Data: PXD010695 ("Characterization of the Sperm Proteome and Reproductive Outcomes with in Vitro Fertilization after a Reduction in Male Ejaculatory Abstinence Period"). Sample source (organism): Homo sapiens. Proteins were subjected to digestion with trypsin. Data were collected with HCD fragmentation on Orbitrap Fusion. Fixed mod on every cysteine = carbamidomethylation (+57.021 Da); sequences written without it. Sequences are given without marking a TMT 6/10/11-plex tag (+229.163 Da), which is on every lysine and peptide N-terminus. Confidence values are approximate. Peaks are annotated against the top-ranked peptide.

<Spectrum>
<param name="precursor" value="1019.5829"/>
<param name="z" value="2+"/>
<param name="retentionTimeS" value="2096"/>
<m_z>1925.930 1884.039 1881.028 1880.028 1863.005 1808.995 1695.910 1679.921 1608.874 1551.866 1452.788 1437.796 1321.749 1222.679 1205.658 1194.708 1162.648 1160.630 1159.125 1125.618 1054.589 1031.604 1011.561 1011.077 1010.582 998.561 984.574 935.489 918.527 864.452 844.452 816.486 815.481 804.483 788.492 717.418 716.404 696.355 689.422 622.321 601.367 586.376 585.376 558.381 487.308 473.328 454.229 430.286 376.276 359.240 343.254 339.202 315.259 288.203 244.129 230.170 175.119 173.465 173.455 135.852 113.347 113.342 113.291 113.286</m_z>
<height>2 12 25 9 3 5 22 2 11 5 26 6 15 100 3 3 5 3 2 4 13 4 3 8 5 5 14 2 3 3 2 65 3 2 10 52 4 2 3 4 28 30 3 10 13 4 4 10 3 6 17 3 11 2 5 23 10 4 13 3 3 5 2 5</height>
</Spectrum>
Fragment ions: 175.12 [y1], 230.17 [cleaved tag], 244.13 [internal SGV], 288.20 [y2], 315.26 [a1], 339.20 [internal PIQ], 343.25 [b1], 359.24 [y3], 430.29 [b2], 454.23 [internal PIQD], 487.31 [b3], 558.38 [a4], 586.38 [b4], 601.37 [y5], 622.32 [internal PAPIQD], 689.42 [a5], 696.36 [internal PIQDLE], 717.42 [b5], 788.49 [a6], 816.49 [b6], 844.45 [y7], 984.57 [b8], 1010.58 [p-H2O++], 1011.08 [p-NH3++], 1054.59 [y9], 1125.62 [y10], 1194.71 [b10], 1205.66 [y11-NH3], 1222.68 [y11], 1321.75 [y12], 1437.80 [b12], 1452.79 [y13], 1551.87 [y14], 1608.87 [y15], 1679.92 [b14], 1695.91 [y16]
Sequence: LSGVMVPAPIQDLEALR
Match probability: 99%
Runners-up: none in contention
PTMs: only the fixed ones
Formula: C88[13C]4H157N22[15N]O26S
Calculated monoisotopic mass: 2037.1495 Da
Error: +0.8 ppm
Bonds covered: 13 of 16
Protein match: Ataxin-10 (ATXN10, Q9UBB4)
Position in protein: 11-27
Taxon: Homo sapiens
Precursor neutral mass: 2037.151 Da
Order taken from the database: P9-I10, Q11-D12, L13-E14